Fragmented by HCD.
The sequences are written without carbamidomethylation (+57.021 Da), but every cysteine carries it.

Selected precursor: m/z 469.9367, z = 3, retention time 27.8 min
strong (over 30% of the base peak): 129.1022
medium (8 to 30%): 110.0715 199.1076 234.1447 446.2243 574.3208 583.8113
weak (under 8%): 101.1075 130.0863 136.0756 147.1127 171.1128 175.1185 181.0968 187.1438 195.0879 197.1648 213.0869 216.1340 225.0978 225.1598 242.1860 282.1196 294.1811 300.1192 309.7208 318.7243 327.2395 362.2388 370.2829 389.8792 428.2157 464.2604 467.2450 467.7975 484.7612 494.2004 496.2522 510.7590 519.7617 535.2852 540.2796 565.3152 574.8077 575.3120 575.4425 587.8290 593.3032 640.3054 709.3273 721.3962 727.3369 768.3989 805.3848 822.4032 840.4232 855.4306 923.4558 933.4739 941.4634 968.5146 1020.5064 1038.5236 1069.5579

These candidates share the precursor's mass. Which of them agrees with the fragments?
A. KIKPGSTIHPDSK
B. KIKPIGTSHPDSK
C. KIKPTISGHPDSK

Answer: C

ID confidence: 0.99
Annotated peaks:
ion	m/z
a1	101.1075
imm. H	110.0715
y1-H2O	129.1022
y1-NH3	130.0863
y1	147.1127
y2-H2O	216.1340
b2-NH3	225.1598
y2	234.1447
b2	242.1860
int. SGH	282.1196
int. PDS	300.1192
b3	370.2829
y4-H2O	428.2157
y4	446.2243
parent-NH3^3	464.2604
y10-H2O^2	510.7590
y10^2	519.7617
y11-H2O^2	574.8077
y11-H2O^2 iso1	575.3120
y11^2	583.8113
b11^2	587.8290
int. PTISGH	593.3032
y6	640.3054
y7-H2O	709.3273
y7	727.3369
y8-H2O	822.4032
y8	840.4232
y9-H2O	923.4558
y9	941.4634
y10-H2O	1020.5064
y10	1038.5236